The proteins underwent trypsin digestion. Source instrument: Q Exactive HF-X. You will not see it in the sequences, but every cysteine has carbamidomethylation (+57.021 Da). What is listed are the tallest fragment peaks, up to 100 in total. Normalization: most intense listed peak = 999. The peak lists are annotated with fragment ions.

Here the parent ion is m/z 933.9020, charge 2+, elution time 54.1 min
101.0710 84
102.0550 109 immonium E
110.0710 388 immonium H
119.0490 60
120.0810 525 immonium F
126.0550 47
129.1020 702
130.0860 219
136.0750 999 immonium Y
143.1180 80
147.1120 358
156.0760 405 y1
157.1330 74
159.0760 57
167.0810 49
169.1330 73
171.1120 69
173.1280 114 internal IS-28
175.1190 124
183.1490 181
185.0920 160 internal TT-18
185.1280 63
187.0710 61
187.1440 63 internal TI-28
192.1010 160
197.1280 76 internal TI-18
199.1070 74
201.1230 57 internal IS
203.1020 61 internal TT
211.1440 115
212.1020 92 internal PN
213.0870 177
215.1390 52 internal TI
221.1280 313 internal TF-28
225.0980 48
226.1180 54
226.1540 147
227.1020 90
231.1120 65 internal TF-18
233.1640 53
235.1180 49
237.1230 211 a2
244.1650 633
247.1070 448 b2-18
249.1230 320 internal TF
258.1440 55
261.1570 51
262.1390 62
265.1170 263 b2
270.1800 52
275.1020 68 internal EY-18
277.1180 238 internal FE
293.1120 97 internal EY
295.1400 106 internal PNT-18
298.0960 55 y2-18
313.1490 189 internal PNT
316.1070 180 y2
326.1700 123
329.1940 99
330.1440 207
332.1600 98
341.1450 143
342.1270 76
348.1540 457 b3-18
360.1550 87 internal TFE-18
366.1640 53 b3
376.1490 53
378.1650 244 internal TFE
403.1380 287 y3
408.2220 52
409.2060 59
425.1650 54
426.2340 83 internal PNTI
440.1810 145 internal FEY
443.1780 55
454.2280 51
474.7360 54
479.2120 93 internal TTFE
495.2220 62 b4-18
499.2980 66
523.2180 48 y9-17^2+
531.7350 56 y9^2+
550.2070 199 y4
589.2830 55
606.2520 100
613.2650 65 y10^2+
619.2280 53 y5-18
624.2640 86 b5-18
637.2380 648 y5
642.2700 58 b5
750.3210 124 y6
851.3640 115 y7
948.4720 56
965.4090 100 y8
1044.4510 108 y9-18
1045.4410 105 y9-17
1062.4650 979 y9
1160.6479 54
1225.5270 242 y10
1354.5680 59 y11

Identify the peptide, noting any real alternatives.
#1 YTTFEYPNTISFSCH - 99%